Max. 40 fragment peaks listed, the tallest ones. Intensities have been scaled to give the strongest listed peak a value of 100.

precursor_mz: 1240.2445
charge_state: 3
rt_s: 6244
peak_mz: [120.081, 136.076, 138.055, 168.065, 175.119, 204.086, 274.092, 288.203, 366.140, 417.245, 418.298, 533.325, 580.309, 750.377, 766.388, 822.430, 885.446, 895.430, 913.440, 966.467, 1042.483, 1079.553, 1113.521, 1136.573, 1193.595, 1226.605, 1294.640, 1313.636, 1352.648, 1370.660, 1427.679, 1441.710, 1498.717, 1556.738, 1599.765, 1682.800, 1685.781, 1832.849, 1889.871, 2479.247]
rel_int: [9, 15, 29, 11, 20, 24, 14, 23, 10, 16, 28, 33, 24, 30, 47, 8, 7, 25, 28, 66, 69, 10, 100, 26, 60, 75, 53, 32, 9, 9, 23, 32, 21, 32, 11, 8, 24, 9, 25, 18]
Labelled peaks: 120.08 F immonium, 136.08 Y immonium, 175.12 y1, 288.20 y2, 417.25 y3, 418.30 b1, 533.33 b2, 580.31 y4, 750.38 b4, 766.39 y5, 885.45 a5, 895.43 y6, 913.44 b5, 966.47 y7, 1042.48 b6, 1079.55 y8, 1113.52 b7, 1136.57 y9, 1193.60 y10, 1226.61 b8, 1294.64 y11, 1313.64 b9, 1352.65 b10-18, 1370.66 b10, 1427.68 b11, 1441.71 y12, 1498.72 b12, 1556.74 y13, 1599.77 b13, 1682.80 b14-18, 1685.78 y14, 1832.85 y15, 1889.87 y16
Potential peptides:
* (+304.21)-IN(+0.98)GC(+57.02)YEALSGGATTEGFEDFTGGIAEWYELR 0.99
Modified residues: a TMTpro tag on the N-terminus, deamidation on N2 and carbamidomethylation on C4; Formula: C159[13C]7H241N37[15N]2O56S; Calculated mass: 3717.7106 Da; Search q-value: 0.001; Neutral mass: 3717.712 Da

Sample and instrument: The origin of the sample is Rattus norvegicus. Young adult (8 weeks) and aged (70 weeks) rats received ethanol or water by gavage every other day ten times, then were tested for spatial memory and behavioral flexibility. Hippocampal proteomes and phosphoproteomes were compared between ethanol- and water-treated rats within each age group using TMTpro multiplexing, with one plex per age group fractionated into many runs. Recorded for this sample: material: hippocampus; time: young adult (8 weeks old at start); tmt mix: ethanol gavage and water gavage rats; fraction: 17. Protease: trypsin. The spectra were recorded on Q Exactive HF.